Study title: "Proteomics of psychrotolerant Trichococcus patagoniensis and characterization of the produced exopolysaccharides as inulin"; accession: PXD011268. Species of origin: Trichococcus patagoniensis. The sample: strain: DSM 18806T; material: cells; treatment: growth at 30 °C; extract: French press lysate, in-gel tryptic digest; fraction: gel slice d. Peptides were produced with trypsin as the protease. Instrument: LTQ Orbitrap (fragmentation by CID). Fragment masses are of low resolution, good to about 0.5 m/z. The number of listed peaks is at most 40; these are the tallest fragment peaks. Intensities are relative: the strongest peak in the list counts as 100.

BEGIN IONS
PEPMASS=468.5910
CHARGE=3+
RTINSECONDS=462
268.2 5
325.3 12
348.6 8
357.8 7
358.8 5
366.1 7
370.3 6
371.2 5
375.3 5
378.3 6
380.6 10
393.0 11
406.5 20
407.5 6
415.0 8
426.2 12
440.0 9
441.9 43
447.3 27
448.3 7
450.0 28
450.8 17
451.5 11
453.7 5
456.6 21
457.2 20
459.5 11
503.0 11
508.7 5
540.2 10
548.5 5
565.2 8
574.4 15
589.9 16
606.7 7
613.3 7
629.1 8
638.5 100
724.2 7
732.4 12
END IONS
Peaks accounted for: 574.4 is y5, 732.4 is y7 +SA, 540.2 is y10(2+) +AEM[+15.9949], 589.9 is y11(2+) +V, 638.5 is y12(2+) +P, 426.2 is y12(3+), 325.3 is b3 +KPV, 380.6 is b7(2+), 451.5 is b9(2+) +AA, 565.2 is b11(2+) +EV, 378.3 is b4-18
Leading candidate: KPVAEM[+15.9949]SAAEVKK
Match probability: 99%
Mods: oxidation on M6; Calculated monoisotopic mass: 1402.7490 Da; Intensity explained: 39%; Organism: Trichococcus patagoniensis; Neutral mass: 1402.751 Da